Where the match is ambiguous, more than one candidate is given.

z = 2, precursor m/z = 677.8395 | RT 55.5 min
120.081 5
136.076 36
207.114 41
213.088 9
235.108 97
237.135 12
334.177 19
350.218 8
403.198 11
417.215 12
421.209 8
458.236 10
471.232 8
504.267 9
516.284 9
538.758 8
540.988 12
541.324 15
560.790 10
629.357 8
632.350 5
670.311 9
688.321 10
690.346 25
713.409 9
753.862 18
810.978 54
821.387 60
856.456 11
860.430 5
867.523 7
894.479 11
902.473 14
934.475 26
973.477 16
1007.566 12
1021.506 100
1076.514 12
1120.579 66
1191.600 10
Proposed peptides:
  YAVSIMWELDK (prob. 99%)
Modifications: none
Error: +0.4 ppm
Share of listed intensity explained: 62%
Protein: DIS3-like exonuclease 1 (DIS3L, Q8TF46)
Protein positions: 557-567
Taxon: Homo sapiens
What each peak is: {"136.076": "imm Y", "207.114": "a2", "235.108": "b2", "334.177": "b3", "403.198": "b4-H2O", "421.209": "b4", "504.267": "y4", "516.284": "b5-H2O", "560.790": "y9++", "690.346": "y5", "821.387": "y6", "934.475": "y7", "1021.506": "y8", "1120.579": "y9"}

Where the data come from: Derived from Homo sapiens. The enzyme used for digestion was trypsin. The peptide ions were fragmented by HCD.